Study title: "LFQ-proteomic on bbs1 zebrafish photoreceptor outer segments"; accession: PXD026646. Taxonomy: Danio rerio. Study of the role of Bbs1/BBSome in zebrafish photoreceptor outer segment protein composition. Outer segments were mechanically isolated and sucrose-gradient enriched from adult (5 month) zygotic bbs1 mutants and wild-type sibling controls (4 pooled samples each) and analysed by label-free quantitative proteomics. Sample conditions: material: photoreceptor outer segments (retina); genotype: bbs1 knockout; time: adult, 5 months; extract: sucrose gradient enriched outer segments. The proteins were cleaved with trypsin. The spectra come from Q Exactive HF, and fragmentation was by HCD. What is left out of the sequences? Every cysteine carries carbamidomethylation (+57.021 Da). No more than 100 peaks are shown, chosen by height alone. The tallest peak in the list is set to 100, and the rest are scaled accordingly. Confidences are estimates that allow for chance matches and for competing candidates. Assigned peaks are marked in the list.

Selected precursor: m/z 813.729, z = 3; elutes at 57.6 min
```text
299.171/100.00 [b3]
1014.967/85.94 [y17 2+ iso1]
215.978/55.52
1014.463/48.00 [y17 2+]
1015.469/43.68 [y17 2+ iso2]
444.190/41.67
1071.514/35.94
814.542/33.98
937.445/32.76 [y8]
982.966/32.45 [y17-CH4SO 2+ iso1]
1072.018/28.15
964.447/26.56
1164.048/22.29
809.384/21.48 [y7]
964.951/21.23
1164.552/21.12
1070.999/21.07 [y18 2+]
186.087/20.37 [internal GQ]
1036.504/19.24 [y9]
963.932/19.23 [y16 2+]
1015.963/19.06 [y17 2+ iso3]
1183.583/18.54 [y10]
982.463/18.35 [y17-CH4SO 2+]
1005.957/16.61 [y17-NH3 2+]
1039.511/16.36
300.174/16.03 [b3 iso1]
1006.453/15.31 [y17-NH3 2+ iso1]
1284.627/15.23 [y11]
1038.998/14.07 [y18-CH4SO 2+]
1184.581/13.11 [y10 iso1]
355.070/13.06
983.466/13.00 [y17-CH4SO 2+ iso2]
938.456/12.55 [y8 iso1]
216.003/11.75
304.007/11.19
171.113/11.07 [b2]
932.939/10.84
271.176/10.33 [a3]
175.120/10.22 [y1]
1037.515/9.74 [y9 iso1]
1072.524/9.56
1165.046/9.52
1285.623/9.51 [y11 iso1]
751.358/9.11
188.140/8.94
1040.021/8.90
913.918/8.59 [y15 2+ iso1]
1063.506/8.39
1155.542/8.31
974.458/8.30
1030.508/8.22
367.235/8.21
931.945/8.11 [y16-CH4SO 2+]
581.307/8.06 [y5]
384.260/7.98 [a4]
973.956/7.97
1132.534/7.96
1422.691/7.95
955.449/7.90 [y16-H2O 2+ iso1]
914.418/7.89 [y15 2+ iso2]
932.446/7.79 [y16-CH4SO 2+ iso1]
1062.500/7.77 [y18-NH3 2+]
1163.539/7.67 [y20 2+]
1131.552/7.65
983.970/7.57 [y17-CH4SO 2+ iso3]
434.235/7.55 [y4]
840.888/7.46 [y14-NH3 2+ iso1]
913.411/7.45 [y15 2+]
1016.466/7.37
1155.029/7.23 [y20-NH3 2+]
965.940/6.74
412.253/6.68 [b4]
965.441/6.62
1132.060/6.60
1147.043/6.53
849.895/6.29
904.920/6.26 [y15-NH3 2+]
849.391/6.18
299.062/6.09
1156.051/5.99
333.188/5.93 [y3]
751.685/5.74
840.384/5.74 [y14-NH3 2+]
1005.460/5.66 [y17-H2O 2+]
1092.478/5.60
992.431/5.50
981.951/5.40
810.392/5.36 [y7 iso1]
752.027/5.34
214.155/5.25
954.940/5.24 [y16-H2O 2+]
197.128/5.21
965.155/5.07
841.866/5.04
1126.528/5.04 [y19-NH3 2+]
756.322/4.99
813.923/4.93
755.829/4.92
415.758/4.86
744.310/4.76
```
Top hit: IGQITTEQM[Oxidation]HTFVQNNFTSAR
Estimated probability: 0.99
Formula: C104H163N31O35S | Theoretical neutral mass: 2438.1649 Da | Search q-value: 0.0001 | Organism: Danio rerio | Order taken from the database: E7-H10, S19-A20